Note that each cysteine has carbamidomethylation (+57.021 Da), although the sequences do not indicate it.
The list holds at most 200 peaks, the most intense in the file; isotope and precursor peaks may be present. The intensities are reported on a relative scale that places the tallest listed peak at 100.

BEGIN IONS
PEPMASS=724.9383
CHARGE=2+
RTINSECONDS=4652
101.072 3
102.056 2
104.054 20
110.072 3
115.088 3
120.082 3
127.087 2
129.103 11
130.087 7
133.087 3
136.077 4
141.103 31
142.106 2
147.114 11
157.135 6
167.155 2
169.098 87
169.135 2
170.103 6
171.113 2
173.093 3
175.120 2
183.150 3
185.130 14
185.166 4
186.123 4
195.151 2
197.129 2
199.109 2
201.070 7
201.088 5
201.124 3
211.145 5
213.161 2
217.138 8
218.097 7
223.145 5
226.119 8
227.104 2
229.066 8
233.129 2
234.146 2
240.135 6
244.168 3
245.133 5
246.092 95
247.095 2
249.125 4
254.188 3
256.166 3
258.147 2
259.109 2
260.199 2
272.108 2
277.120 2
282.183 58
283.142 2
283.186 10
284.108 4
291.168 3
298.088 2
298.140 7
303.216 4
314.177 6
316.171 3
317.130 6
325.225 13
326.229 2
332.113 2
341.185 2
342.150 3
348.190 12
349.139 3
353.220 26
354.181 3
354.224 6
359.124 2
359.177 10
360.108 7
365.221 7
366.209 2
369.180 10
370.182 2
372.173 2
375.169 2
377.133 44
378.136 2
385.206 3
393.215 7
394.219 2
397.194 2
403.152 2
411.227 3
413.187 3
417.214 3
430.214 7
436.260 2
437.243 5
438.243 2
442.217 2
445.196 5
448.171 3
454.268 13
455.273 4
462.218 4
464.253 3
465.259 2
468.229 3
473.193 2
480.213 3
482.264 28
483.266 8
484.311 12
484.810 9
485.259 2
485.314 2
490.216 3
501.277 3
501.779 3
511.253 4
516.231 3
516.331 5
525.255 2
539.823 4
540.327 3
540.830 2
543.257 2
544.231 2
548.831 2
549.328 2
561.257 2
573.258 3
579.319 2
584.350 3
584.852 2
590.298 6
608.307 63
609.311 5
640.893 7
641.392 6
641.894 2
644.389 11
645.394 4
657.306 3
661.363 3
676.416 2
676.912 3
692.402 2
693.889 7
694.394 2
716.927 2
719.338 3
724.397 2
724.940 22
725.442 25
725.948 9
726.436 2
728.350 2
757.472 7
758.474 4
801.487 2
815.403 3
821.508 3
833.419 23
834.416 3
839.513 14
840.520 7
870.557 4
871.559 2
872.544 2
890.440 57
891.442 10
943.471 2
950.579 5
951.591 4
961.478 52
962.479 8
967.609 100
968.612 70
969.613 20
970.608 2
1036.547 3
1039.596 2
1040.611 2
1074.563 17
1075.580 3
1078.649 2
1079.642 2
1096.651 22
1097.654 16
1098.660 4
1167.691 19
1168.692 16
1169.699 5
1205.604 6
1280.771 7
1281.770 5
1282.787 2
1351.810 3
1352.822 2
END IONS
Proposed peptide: PALAEPLIQNVRK, probability 0.99
Calculated mass: 1447.8511 Da; Mass error: +7.6 ppm; Explained intensity: 50%; Protein's organism: Homo sapiens; Observed mass: 1447.862 Da; Residues the ladder does not order: N10-V11
Peak annotations: 101.072 Imm-Q; 102.056 Imm-E; 129.103 y_1-H2O; 130.087 y_1-NH3; 141.103 a_2; 142.106 a_2 M+1; 147.114 y_1; 169.098 b_2; 170.103 b_2 M+1; 254.188 a_3; 256.166 int ALA; 282.183 b_3; 283.186 b_3 M+1; 298.140 int AEP; 303.216 y_2; 325.225 a_4; 326.229 a_4 M+1; 353.220 b_4; 354.224 b_4 M+1; 411.227 int LAEP; 454.268 a_5; 455.273 a_5 M+1; 464.253 b_5-H2O; 482.264 b_5; 483.266 b_5 M+1; 484.311 y_8^2; 484.810 y_8^2 M+1; 485.314 y_8^2 M+2; 516.331 y_4; 539.823 y_9-H2O^2; 540.327 y_9-H2O^2 M+1; 540.830 y_9-H2O^2 M+2; 548.831 y_9^2; 549.328 y_9^2 M+1; 579.319 b_6; 584.350 y_10^2; 584.852 y_10^2 M+1; 640.893 y_11^2; 641.392 y_11^2 M+1; 641.894 y_11^2 M+2; 644.389 y_5; 645.394 y_5 M+1; 676.416 y_12^2; 676.912 y_12^2 M+1; 692.402 b_7; 724.940 parent^2; 725.442 parent^2 M+1; 725.948 parent^2 M+2; 757.472 y_6; 758.474 y_6 M+1; 870.557 y_7; 871.559 y_7 M+1; 950.579 y_8-NH3; 951.591 y_8-NH3 M+1; 967.609 y_8; 968.612 y_8 M+1; 969.613 y_8 M+2; 970.608 y_8 M+3; 1078.649 y_9-H2O; 1096.651 y_9; 1097.654 y_9 M+1; 1098.660 y_9 M+2; 1167.691 y_10; 1168.692 y_10 M+1; 1169.699 y_10 M+2; 1280.771 y_11; 1281.770 y_11 M+1; 1351.810 y_12; 1352.822 y_12 M+1
Probably mixed in: MNMLAGPQPYGGSK (2+), giving 234.146 y_2; 246.092 b_2; 291.168 y_3; 348.190 y_4; 377.133 b_3; 490.216 b_4; 511.253 y_5; 561.257 b_5; 608.307 y_6; 833.419 y_8; 890.440 y_9; 961.478 y_10; 1074.563 y_11; 1205.604 y_12

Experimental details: Species: Homo sapiens. Sample details: method: Q Exactive, LC-MS/MS. Fragmentation technique: HCD.